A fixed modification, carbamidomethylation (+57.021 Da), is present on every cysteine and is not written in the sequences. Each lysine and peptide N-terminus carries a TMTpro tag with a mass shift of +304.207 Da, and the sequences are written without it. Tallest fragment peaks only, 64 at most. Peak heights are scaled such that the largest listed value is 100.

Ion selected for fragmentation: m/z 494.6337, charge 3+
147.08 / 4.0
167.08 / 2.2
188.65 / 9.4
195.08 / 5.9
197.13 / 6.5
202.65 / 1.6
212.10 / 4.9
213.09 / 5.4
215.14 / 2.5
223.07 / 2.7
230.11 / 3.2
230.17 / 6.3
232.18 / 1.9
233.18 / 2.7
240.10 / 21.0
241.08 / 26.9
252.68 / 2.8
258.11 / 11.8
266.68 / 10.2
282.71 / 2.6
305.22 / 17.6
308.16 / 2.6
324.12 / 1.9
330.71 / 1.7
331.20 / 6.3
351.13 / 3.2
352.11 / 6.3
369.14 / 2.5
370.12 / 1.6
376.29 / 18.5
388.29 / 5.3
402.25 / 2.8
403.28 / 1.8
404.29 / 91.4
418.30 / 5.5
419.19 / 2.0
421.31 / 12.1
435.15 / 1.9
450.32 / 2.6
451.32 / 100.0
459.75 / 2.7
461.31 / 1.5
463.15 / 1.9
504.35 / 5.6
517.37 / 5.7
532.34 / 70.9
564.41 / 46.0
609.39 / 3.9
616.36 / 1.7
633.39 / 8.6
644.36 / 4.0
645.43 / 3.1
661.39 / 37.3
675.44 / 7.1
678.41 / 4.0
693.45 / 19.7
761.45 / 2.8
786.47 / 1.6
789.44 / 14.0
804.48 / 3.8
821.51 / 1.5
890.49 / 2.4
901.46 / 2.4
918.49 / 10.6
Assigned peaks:
451.32 y1 +K
564.41 y2 +L
282.71 y2^2
693.45 y3 +E
821.51 y4 +Q
404.29 b1 +V
532.34 b2 +Q
661.39 b3 +E
789.44 b4 +Q
918.49 b5 +E
675.44 y3-H2O
804.48 y4-NH3
402.25 y4-H2O^2
644.36 b3-NH3
901.46 b5-NH3
376.29 a1
504.35 a2
633.39 a3
761.45 a4
890.49 a5
230.11 QE-CO internal
240.10 QE-H2O internal
258.11 QE internal
305.22 intact tag
Sequences that fit:
- VQEQELK (confidence 99%)
Monoisotopic mass: 1480.8746 Da
Error: +3.1 ppm
Explained intensity: 74%
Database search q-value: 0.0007
Protein match: MICOS complex subunit MIC60 (IMMT, Q16891)
Observed mass: 1480.879 Da
Order taken from the database: none

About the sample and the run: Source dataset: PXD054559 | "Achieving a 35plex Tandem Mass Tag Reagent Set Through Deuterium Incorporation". The sample was taken from Homo sapiens. Recorded for this sample: material: cells. Digestion was done with trypsin. Fragmentation used: HCD.